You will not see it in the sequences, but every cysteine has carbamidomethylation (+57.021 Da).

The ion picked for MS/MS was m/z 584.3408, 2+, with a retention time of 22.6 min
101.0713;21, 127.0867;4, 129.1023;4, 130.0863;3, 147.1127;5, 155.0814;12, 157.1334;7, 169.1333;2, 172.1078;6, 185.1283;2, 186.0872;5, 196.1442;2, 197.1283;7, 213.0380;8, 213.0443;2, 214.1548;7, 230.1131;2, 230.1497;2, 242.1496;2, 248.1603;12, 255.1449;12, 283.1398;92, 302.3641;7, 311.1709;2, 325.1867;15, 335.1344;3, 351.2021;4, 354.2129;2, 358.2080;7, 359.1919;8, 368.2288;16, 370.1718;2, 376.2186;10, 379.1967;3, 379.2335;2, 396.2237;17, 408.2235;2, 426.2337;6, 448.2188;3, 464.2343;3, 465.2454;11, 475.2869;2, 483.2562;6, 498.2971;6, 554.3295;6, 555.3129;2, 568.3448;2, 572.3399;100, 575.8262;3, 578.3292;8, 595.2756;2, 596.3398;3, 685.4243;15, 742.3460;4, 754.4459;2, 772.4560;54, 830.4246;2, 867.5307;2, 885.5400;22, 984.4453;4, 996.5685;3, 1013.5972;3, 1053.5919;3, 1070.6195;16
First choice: PGQISIPVQTK (firm)
Modified residues: none; Error: +1.0 ppm; Cleavages seen: 10 of 10; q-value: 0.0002; Order taken from the database: none
Ions assigned:
101.0713;21 immonium Q, 127.0867;4 a2, 129.1023;4 y1-H2O, 130.0863;3 y1-NH3, 147.1127;5 y1, 155.0814;12 b2, 157.1334;7 ?, 169.1333;2 int. PV-CO, 172.1078;6 ?, 185.1283;2 ?, 186.0872;5 int. GQ, 196.1442;2 ?, 197.1283;7 int. PV, 213.0380;8 ?, 213.0443;2 ?, 214.1548;7 int. QI-CO, 230.1131;2 int. QT, 230.1497;2 y2-H2O, 242.1496;2 int. QI, 248.1603;12 y2, 255.1449;12 a3, 283.1398;92 b3, 302.3641;7 ?, 311.1709;2 ?, 325.1867;15 int. PVQ, 335.1344;3 ?, 351.2021;4 ?, 354.2129;2 ?, 358.2080;7 y3-H2O, 359.1919;8 y3-NH3, 368.2288;16 a4, 370.1718;2 ?, 376.2186;10 y3, 379.1967;3 b4-NH3, 379.2335;2 ?, 396.2237;17 b4, 408.2235;2 ?, 426.2337;6 int. PVQT, 448.2188;3 ?, 464.2343;3 ?, 465.2454;11 b5-H2O, 475.2869;2 y4, 483.2562;6 b5, 498.2971;6 y9-H2O^2, 554.3295;6 y5-H2O, 555.3129;2 y5-NH3, 568.3448;2 a6, 572.3399;100 y5, 575.8262;3 p-NH3^2, 578.3292;8 b6-H2O, 595.2756;2 ?, 596.3398;3 b6, 685.4243;15 y6, 742.3460;4 ?, 754.4459;2 y7-H2O, 772.4560;54 y7, 830.4246;2 ?, 867.5307;2 y8-H2O, 885.5400;22 y8, 984.4453;4 ?, 996.5685;3 y9-NH3, 1013.5972;3 y9, 1053.5919;3 y10-NH3, 1070.6195;16 y10

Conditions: Sample from Legionella pneumophila. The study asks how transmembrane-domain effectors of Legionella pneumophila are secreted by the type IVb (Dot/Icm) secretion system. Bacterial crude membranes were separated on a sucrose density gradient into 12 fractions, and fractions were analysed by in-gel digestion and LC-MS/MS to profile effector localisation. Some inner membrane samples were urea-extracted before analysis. The digestion used trypsin. The fragmentation method was HCD, and the measurements were made on Q Exactive.